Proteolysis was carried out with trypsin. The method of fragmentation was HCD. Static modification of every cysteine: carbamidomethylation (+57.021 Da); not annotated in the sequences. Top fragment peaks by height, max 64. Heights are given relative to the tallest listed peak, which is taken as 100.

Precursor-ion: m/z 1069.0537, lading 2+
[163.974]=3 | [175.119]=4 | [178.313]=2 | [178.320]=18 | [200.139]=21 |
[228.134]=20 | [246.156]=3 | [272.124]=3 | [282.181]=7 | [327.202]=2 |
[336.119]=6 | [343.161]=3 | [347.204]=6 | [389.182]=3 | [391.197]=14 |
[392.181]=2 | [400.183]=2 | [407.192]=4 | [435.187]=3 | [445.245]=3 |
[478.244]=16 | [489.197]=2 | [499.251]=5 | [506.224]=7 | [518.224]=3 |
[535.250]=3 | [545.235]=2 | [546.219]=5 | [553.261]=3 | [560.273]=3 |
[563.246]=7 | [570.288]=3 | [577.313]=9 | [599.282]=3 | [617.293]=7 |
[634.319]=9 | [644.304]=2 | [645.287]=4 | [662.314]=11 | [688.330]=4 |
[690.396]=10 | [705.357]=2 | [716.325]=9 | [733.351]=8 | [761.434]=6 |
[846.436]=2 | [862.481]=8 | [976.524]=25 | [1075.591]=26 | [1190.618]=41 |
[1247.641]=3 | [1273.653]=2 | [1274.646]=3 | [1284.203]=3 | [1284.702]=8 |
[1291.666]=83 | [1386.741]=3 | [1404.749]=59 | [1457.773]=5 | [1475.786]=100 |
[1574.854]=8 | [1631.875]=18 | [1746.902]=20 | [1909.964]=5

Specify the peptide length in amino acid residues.
Number of residues: 20.

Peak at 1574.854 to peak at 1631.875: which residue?
The observed gap, 57.021, agrees with the residue mass of glycine (G), 57.021.

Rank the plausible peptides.
NLYDGVALTDVNTALVMTAR 0.99

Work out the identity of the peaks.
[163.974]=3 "unassigned" | [175.119]=4 "y1" | [178.313]=2 "unassigned" | [178.320]=18 "unassigned" | [200.139]=21 "a2" |
[228.134]=20 "b2" | [246.156]=3 "y2" | [272.124]=3 "int DGV" | [282.181]=7 "unassigned" | [327.202]=2 "unassigned" |
[336.119]=6 "int YDG" | [343.161]=3 "int DGVA" | [347.204]=6 "y3" | [389.182]=3 "unassigned" | [391.197]=14 "b3" |
[392.181]=2 "int LYD" | [400.183]=2 "unassigned" | [407.192]=4 "unassigned" | [435.187]=3 "int YDGV" | [445.245]=3 "int LVMT" |
[478.244]=16 "y4" | [489.197]=2 "b4-NH3" | [499.251]=5 "unassigned" | [506.224]=7 "b4" | [518.224]=3 "unassigned" |
[535.250]=3 "a5" | [545.235]=2 "b5-H2O" | [546.219]=5 "b5-NH3" | [553.261]=3 "unassigned" | [560.273]=3 "unassigned" |
[563.246]=7 "b5" | [570.288]=3 "unassigned" | [577.313]=9 "y5" | [599.282]=3 "unassigned" | [617.293]=7 "unassigned" |
[634.319]=9 "a6" | [644.304]=2 "b6-H2O" | [645.287]=4 "b6-NH3" | [662.314]=11 "b6" | [688.330]=4 "unassigned" |
[690.396]=10 "y6" | [705.357]=2 "a7" | [716.325]=9 "b7-NH3" | [733.351]=8 "b7" | [761.434]=6 "y7" |
[846.436]=2 "b8" | [862.481]=8 "y8" | [976.524]=25 "y9" | [1075.591]=26 "y10" | [1190.618]=41 "y11" |
[1247.641]=3 "unassigned" | [1273.653]=2 "y12-H2O" | [1274.646]=3 "y12-NH3" | [1284.203]=3 "unassigned" | [1284.702]=8 "unassigned" |
[1291.666]=83 "y12" | [1386.741]=3 "y13-H2O" | [1404.749]=59 "y13" | [1457.773]=5 "y14-H2O" | [1475.786]=100 "y14" |
[1574.854]=8 "y15" | [1631.875]=18 "y16" | [1746.902]=20 "y17" | [1909.964]=5 "y18"

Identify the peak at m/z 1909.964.
What appears at m/z 1909.964 is y18, namely the last 18 residues (YDGVALTDVNTALVMTAR), charge 1+.